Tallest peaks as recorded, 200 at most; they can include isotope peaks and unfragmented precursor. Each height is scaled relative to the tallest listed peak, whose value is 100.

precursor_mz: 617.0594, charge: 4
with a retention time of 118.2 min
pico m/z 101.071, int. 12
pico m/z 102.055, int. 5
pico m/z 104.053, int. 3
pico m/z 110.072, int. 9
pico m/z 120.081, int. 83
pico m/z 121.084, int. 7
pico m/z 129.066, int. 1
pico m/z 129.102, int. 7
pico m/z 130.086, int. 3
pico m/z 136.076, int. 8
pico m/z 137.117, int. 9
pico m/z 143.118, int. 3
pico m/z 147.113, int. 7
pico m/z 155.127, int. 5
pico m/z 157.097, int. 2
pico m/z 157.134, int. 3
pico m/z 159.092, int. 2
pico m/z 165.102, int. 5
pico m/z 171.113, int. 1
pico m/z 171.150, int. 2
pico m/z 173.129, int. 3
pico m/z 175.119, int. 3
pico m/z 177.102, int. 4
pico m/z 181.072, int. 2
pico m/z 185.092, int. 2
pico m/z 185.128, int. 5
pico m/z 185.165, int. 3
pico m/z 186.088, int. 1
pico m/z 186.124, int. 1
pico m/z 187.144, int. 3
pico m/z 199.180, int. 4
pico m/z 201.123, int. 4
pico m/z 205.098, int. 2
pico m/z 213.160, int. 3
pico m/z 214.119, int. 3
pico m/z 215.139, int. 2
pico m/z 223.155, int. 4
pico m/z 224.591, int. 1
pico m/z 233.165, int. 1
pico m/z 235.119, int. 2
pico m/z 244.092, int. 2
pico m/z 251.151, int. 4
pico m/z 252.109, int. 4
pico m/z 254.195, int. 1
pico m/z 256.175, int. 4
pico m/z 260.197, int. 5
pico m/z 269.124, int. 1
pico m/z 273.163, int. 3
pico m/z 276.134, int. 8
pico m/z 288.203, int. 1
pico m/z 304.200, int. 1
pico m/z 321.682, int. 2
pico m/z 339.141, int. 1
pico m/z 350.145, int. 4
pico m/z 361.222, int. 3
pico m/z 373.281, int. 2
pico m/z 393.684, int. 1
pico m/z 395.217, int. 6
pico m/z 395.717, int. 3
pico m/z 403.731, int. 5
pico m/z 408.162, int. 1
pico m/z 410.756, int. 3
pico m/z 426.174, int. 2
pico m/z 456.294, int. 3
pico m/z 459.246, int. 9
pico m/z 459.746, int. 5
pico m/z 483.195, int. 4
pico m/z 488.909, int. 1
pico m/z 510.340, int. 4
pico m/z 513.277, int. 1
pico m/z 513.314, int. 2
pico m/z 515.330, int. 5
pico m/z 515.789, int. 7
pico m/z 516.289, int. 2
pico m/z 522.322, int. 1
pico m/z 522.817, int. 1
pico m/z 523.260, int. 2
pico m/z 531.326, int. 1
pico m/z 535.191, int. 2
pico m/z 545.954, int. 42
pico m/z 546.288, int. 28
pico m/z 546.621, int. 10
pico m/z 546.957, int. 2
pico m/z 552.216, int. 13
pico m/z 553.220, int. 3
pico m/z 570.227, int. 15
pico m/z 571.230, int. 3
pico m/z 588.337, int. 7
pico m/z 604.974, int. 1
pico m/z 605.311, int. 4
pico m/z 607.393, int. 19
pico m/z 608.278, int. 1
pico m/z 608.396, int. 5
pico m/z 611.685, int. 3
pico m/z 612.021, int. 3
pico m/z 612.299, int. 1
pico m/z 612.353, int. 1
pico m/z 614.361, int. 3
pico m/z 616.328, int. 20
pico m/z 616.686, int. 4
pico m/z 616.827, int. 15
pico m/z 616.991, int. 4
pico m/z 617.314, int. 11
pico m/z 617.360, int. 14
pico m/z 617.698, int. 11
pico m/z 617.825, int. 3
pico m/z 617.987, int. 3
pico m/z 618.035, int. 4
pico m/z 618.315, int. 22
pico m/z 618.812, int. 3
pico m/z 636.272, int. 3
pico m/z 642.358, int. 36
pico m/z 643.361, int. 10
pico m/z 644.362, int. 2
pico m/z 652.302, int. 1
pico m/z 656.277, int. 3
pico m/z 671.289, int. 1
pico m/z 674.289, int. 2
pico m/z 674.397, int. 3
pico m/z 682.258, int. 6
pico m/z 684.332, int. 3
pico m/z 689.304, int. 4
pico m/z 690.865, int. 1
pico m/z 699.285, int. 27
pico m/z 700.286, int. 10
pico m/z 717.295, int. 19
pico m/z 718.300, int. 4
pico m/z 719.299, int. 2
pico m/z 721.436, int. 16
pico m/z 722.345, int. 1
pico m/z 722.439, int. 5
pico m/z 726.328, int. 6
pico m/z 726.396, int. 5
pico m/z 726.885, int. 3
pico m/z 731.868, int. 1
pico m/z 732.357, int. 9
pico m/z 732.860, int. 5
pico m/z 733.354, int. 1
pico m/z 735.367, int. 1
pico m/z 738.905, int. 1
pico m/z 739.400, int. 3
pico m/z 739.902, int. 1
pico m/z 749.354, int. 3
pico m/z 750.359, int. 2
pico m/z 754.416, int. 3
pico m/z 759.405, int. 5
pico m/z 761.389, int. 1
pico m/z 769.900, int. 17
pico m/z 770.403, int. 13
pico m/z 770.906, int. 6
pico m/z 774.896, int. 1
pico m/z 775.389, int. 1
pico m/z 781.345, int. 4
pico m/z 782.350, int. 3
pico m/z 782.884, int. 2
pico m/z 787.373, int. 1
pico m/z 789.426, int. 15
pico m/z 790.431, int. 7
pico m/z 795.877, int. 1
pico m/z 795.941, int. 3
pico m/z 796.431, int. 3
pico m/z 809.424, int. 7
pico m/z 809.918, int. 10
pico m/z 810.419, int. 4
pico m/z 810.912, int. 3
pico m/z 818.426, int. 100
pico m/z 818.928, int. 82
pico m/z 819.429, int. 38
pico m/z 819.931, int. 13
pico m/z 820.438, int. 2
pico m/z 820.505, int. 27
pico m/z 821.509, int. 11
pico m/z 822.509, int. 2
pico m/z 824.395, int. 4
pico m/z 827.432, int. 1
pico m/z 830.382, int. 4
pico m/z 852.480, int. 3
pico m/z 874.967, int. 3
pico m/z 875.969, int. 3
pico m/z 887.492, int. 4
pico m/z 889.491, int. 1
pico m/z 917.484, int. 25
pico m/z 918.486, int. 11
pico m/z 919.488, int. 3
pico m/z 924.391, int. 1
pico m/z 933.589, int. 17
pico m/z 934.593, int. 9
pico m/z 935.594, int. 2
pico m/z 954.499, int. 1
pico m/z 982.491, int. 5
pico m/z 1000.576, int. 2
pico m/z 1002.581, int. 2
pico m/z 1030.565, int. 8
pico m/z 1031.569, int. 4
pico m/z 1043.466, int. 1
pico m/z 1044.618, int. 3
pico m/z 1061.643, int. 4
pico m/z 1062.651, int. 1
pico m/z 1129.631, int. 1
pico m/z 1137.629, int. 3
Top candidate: (carb)-HASSGSFLPSANEHLKEDLNLR (prob. 99%)
Monoisotopic mass: 2464.2095 Da; Intensity explained: 48%; Protein match: Glutaredoxin-3 (GLRX3, O76003); Position in protein: 115-136
Fragment ions:
immonium E	102.055
immonium H	110.072
immonium F	120.081
immonium F isotope	121.084
internal PS-CO	157.097
y1	175.119
b1	181.072
internal PS	185.092
internal AN	186.088
internal HL-CO	223.155
internal NE	244.092
internal HL	251.151
b2	252.109
y2	288.203
b3	339.141
b7-H2O++	350.145
b4-H2O	408.162
b4	426.174
b5	483.195
y4	515.330
y14+++	545.954
y14+++ isotope	546.288
y14+++ 2nd isotope	546.621
y14+++ 3rd isotope	546.957
b6-H2O	552.216
b6-H2O isotope	553.220
b6	570.227
b6 isotope	571.230
internal PSANEH	636.272
b13-NH3++	656.277
a7	689.304
y11++	690.865
b7-H2O	699.285
b7-H2O isotope	700.286
b7	717.295
b7 isotope	718.300
b7 2nd isotope	719.299
y6	759.405
y13-NH3++	761.389
y13++	769.900
y13++ isotope	770.403
y13++ 2nd isotope	770.906
y14-H2O++	809.424
y14-NH3++	809.918
y14-NH3++ isotope	810.419
y14++	818.426
y14++ isotope	818.928
y14++ 2nd isotope	819.429
y14++ 3rd isotope	819.931
b8	830.382
y15++	874.967
y7	887.492
y8	1000.576
y9	1137.629

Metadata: Sample source (organism): Homo sapiens. Recorded for this sample: material: cells; strain: 143B.TK- and its rho0 derivative (mixed); method: SILAC labelling, Q Exactive; silac mix: rho0 cells versus parental 143B.TK- cells. Protease for the digest: trypsin. Tandem mass spectra were obtained by HCD.